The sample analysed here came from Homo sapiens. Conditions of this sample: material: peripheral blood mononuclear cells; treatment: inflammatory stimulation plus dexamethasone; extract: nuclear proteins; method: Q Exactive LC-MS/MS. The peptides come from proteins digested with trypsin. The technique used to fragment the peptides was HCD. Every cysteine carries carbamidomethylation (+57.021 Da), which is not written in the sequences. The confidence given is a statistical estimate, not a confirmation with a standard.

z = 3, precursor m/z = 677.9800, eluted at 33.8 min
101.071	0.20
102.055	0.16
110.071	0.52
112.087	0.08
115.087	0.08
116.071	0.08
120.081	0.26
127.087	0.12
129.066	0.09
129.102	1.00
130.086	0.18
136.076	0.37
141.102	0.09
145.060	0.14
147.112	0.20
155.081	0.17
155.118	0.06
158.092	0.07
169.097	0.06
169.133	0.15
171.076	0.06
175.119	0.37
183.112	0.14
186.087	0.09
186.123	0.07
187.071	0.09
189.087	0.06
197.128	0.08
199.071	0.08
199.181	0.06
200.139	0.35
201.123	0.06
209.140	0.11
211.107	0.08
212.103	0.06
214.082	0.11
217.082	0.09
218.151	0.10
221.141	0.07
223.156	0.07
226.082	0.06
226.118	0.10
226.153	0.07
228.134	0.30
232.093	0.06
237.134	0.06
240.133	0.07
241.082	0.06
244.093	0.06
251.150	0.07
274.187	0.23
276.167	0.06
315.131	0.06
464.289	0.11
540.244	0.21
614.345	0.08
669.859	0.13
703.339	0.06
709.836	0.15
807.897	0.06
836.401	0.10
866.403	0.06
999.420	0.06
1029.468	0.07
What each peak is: 147.112 = y1 | 218.151 = y2 | 709.836 = y15++ | 807.897 = y17++ | 836.401 = y18++ | 145.060 = b2 | 232.093 = b3 | 129.102 = y1-H2O | 130.086 = y1-NH3 | 200.139 = y2-H2O | 201.123 = y2-NH3 | 214.082 = b3-H2O | 102.055 = Imm-E | 112.087 = Imm-R-NH3
Assignment: SGSEGPVGAGEGDRMEGIGAAK (90%)
PTMs: none
Chemical formula: C81H134N26O33S
Calculated mass: 2030.9327 Da
Cleavages seen: 7 of 21
Source protein: Zinc finger and BTB domain-containing protein 4 (ZBTB4, Q9P1Z0)
Protein positions: 893-914
Protein's organism: Homo sapiens
Neutral mass: 2030.918 Da
Order not shown by the fragments: S1-G2, P6-V7, G8-A20